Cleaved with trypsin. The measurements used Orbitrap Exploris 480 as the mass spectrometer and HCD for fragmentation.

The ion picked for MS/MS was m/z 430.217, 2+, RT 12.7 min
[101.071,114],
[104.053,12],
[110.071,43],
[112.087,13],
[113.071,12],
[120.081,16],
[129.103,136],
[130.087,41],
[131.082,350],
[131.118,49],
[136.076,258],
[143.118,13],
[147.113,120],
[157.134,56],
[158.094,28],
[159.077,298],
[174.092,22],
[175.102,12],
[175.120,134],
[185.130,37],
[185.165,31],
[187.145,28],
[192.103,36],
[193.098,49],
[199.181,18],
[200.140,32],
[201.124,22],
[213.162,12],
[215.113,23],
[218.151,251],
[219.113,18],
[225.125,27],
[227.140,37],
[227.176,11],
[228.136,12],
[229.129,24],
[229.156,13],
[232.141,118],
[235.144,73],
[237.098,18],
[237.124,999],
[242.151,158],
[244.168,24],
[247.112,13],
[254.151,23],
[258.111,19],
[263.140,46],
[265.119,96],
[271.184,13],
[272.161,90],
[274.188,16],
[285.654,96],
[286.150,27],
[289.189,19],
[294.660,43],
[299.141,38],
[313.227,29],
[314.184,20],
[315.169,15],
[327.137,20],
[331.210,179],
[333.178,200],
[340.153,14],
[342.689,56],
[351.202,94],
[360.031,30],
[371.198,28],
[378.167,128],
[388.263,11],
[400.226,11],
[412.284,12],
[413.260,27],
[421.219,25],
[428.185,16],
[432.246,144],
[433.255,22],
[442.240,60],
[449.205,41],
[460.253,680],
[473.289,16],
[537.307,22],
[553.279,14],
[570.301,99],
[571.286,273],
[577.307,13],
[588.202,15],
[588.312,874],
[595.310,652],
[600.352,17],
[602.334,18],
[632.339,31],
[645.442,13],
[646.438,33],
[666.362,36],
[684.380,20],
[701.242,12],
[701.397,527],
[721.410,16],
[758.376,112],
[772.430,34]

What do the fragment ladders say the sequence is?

Precursor m/z = 430.217, charge = 2+, neutral mass = 858.419 Da.

Starting from water plus a proton (19.018), the y series reads from the C-terminus:
y1 147.113: +128.095 = K
y2 218.151: +71.038 = A
y3 333.178: +115.027 = D
y4 432.246: +99.068 = V
y5 595.310: +163.064 = Y
y6 758.376: +163.066 = Y
End of the y ladder to MH+: 101.05 = T

The b ladder begins at 1.007 (a proton) and is read from the N-terminus:
b2 265.119: +264.112 = a gap, perhaps T + Y
b3 428.185: +163.066 = Y

The matched peptide is TYYVDAK, calculated mass 858.412 Da.

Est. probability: 0.99
Identified fragments:
- 147.113: y1
- 218.151: y2
- 333.178: y3
- 432.246: y4
- 595.310: y5
- 758.376: y6
- 265.119: b2
- 428.185: b3
- 129.103: y1-18
- 130.087: y1-17
- 200.140: y2-18
- 201.124: y2-17
- 315.169: y3-18
- 247.112: b2-18
- 237.124: a2
- 378.167: int(YVD)
- 449.205: int(YVDA)
- 136.076: imm. Y